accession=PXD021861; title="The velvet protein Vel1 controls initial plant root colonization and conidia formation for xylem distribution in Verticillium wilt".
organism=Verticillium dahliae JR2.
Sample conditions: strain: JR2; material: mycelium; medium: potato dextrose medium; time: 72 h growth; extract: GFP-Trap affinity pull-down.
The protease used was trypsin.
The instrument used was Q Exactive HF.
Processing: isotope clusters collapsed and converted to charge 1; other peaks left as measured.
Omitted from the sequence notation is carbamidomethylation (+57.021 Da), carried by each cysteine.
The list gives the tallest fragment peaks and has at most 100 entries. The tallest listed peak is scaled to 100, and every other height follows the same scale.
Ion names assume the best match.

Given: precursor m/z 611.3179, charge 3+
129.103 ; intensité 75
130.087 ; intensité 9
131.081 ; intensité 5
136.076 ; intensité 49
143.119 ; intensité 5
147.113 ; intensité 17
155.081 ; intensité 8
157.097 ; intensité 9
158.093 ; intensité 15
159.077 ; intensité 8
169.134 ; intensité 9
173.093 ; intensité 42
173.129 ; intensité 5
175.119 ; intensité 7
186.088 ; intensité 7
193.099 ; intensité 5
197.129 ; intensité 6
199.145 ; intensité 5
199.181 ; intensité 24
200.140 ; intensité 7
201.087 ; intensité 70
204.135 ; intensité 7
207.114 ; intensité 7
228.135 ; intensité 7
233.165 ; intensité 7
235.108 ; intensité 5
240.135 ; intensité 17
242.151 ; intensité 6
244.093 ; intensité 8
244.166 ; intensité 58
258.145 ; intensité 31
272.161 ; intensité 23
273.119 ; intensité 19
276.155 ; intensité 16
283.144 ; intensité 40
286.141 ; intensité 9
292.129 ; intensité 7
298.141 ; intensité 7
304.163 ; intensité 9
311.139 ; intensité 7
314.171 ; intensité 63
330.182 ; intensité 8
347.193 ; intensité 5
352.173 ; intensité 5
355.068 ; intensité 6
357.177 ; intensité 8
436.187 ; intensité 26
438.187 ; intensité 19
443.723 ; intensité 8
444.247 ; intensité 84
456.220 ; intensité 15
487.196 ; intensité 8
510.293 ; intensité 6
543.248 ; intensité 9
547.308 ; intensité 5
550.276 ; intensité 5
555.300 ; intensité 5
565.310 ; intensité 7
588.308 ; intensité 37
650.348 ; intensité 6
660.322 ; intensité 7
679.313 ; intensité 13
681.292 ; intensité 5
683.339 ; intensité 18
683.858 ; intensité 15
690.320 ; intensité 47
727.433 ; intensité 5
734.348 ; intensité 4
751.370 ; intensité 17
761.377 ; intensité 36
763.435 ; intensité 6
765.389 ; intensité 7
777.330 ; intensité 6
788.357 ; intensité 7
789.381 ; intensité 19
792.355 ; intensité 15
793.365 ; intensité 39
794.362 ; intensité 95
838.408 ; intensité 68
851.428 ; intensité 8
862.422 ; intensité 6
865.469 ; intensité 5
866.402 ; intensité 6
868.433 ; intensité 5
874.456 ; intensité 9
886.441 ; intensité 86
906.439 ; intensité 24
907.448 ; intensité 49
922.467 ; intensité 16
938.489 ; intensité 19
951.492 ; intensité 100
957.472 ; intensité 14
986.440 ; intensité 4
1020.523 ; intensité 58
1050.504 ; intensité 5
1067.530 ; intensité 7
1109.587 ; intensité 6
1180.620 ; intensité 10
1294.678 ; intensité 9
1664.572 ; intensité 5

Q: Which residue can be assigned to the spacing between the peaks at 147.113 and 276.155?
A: Observed difference: 129.042. Matching residue: glutamate (E). Residue mass: 129.043.

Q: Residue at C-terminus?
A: K, lysine.

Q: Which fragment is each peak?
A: 147.11 (y1) | 276.16 (y2) | 347.19 (y3) | 444.25 (y4) | 272.16 (y5^2) | 727.43 (y7) | 1109.59 (y11) | 555.30 (y11^2) | 1180.62 (y12) | 1294.68 (y13) | 157.10 (b2) | 304.16 (b3) | 130.09 (y1-NH3) | 258.15 (y2-H2O) | 129.10 (a2) | 136.08 (Imm-Y)

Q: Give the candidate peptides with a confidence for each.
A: {"GVFYANATGSHALVPAEK": "99%"}

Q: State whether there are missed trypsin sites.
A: None.

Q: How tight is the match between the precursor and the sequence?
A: Calculated m/z 611.3161 implies an error of +3.0 ppm.

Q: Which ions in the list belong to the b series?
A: b2 and b3.